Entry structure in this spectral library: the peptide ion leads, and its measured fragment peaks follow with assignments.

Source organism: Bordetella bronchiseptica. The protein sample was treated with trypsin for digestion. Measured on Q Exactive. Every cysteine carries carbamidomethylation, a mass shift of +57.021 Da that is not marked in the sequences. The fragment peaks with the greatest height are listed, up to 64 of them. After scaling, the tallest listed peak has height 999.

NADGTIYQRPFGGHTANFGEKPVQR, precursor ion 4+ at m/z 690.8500
```text
(102.056 162) E immonium
(104.017 96)
(110.072 668) H immonium
(113.071 257)
(115.051 66) internal GG
(120.081 121) F immonium
(129.103 352)
(130.033 95)
(130.087 88)
(136.076 194) Y immonium
(141.066 450) internal GT-H2O
(147.059 212)
(147.113 171)
(155.082 71) internal TA-H2O
(158.093 999) a2
(159.077 72) internal GT
(166.061 407)
(169.061 220) b2-NH3
(173.092 268) internal TA
(175.119 256) y1
(186.088 469) b2
(187.073 72) internal AD
(187.144 62)
(189.070 59)
(201.087 124)
(201.124 93)
(223.156 132)
(234.124 206)
(242.078 77)
(251.151 481)
(256.092 87) internal DGT-H2O
(274.103 135) internal DGT
(275.208 73)
(284.087 83) b3-NH3
(318.177 64)
(333.177 63)
(404.215 69)
(437.228 75)
(476.177 68)
(482.272 60) y4-NH3
(499.299 418) y4
(627.394 192) y5
(633.787 143)
(658.328 75)
(730.373 113) y19+++
(756.434 65) y6
(768.400 70)
(813.462 320) y7
(820.757 129) y22+++
(859.098 69) y23+++
(859.434 141) y23+++ iso1
(879.432 82)
(886.109 69)
(943.437 61)
(960.530 146) y8
(1064.501 75)
(1065.509 156)
(1074.572 223) y9
(1129.505 157)
(1145.612 184) y10
(1146.602 119)
(1213.553 61)
(1246.654 92) y11
(1284.581 61)
```
ID confidence: 0.90

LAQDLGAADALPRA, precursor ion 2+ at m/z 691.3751
```text
(101.071 478) Q immonium
(104.393 139)
(104.400 63)
(110.072 340)
(115.086 72)
(116.071 66)
(120.081 380)
(127.087 93)
(129.102 306)
(130.065 156)
(136.076 859)
(136.085 67)
(141.066 70)
(143.082 68)
(147.113 155)
(157.133 999) a2
(158.093 105)
(159.092 123)
(169.134 74)
(171.112 103)
(175.119 379)
(183.113 78)
(185.128 812) b2
(185.165 72)
(199.071 81)
(199.181 85)
(200.103 175) internal GAA
(201.123 117)
(215.103 109)
(215.139 69)
(227.066 86)
(235.106 78)
(244.093 310)
(249.159 220)
(251.150 93)
(277.155 135)
(279.097 86)
(298.104 73)
(298.213 197)
(313.188 85) b3
(315.129 199) internal AQD
(326.183 156) y3-NH3
(343.208 241) y3
(357.176 99) internal QDL
(361.197 628)
(383.193 66)
(417.578 75)
(428.214 161) b4
(456.291 95) y4
(527.329 380) y5
(642.356 192) y6
(662.286 100)
(713.393 214) y7
(763.348 65)
(778.379 68)
(784.431 197) y8
(841.452 608) y9
(850.368 245)
(921.404 411)
(954.532 198) y10
(1069.570 226) y11
(1070.560 113)
(1084.467 245)
(1197.577 143)
```
ID confidence: 0.99